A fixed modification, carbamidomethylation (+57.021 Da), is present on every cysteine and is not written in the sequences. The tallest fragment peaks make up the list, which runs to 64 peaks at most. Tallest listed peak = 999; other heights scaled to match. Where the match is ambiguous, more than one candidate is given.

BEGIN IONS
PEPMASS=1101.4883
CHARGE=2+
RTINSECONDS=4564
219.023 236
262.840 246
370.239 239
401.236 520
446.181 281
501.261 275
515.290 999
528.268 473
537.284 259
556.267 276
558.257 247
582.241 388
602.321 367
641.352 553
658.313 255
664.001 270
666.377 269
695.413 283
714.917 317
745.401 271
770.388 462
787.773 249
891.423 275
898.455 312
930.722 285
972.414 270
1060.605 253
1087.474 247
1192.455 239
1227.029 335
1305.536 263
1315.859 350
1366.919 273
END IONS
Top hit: DIEGLLEQLDDESYEDYR 0.90
Modified residues: none
Calculated monoisotopic mass: 2200.9648 Da
Bonds covered: 4 of 17
Precursor neutral mass: 2200.962 Da
What each peak is:
528.27 → b5
641.35 → b6
770.39 → b7
898.46 → b8

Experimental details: The biological material was derived from Arabidopsis thaliana. GS-tagged KNL2 was affinity-purified on IgG magnetic beads from PSB-D cell extracts, separated by SDS-PAGE, and the gel lanes were sliced and digested in-gel with trypsin. Peptides were run on a C18 nanoLC coupled to a maXis plus UHR-QTOF with DDA and CID. Recorded for this sample: extract: IgG bead affinity purification, in-gel tryptic digest. Enzyme used for proteolysis: trypsin. Instrument | maXis.